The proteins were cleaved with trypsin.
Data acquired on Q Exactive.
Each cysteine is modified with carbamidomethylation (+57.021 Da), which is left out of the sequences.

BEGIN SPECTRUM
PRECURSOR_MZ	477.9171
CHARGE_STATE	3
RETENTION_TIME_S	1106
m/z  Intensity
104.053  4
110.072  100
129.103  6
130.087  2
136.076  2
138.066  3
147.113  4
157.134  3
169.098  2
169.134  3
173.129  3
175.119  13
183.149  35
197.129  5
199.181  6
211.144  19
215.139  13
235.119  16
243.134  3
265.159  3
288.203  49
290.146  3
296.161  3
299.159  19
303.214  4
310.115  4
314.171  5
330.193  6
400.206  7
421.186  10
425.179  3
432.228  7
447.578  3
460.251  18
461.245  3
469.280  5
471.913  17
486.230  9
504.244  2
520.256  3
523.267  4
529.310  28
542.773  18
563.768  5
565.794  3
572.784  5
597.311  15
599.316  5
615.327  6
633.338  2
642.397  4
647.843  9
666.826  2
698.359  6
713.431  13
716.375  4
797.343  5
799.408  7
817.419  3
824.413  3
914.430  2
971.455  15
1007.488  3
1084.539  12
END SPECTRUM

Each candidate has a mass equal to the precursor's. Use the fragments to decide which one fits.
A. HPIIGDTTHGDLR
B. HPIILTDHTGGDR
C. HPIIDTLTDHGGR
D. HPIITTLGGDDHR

A, i.e. HPIIGDTTHGDLR. Totals of matched b and y ions: 17 for A, 9 for B, 8 for C and 8 for D.

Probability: 0.99
Matched peaks:
* 175.12 = y1
* 288.20 = y2
* 460.25 = y4
* 597.31 = y5
* 299.16 = y5^2
* 698.36 = y6
* 799.41 = y7
* 400.21 = y7^2
* 914.43 = y8
* 971.46 = y9
* 486.23 = y9^2
* 1084.54 = y10
* 542.77 = y10^2
* 599.32 = y11^2
* 647.84 = y12^2
* 432.23 = y12^3
* 235.12 = b2
* 633.34 = b6
* 330.19 = b3-18
* 615.33 = b6-18
* 716.38 = b7-18
* 817.42 = b8-18
* 563.77 = b11-18^2
* 471.91 = precursor-18^3
* 183.15 = PI-28 internal
* 211.14 = PI internal
* 310.12 = HGD internal
* 110.07 = immonium H